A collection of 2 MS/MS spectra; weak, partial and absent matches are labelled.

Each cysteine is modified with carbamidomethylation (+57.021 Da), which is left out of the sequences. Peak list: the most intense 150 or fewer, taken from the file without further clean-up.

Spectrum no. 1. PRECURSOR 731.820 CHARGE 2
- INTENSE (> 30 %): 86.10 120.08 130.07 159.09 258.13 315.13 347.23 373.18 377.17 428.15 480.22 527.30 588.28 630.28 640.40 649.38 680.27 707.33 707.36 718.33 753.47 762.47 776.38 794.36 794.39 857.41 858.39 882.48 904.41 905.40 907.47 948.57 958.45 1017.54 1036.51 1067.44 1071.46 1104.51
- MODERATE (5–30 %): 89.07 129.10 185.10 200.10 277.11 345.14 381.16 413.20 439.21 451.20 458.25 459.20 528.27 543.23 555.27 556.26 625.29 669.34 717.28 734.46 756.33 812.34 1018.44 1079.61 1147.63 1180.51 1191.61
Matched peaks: none made
Peptide call: no peptide assigned

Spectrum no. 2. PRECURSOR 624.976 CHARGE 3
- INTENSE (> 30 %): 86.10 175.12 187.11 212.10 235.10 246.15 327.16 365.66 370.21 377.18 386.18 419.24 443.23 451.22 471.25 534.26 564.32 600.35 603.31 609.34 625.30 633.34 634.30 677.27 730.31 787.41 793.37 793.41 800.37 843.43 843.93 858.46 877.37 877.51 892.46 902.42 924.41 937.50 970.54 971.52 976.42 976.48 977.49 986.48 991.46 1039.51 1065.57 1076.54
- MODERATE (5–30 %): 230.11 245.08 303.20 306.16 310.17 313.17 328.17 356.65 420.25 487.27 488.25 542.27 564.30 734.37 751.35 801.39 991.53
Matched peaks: 175.12 [y1 +R] | 306.16 [y2 +M] | 419.24 [y3 +I] | 534.26 [y4 +D] | 633.34 [y5 +V] | 976.48 [y8 +DEV] | 370.21 [b3 +LQQ] | 471.25 [b4 +T] | 843.43 [y7-H2O] | 86.10 [immonium L/I] | 977.49 [y8 M+1]
Peptide call: LQQTQAQVDEVVDIMR (high)
Chemical formula: C78H133N23O28S
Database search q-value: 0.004

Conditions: The sample material stems from Homo sapiens. Shotgun proteome profiling of a human induced pluripotent stem cell line using a long monolithic silica C18 column without prefractionation. Replicate injections were measured to build a protein database; no experimental comparison is designed. Tryptic peptides from 4 µg cell lysate, injected onto 2 m monolithic silica C18 capillary column (100 µm i.d.), 8 h gradient at 500 nL/min, TripleTOF 5600. The sample: material: induced pluripotent stem cells; strain: 32R1-P32. Digestion: trypsin. Spectra from TripleTOF 5600.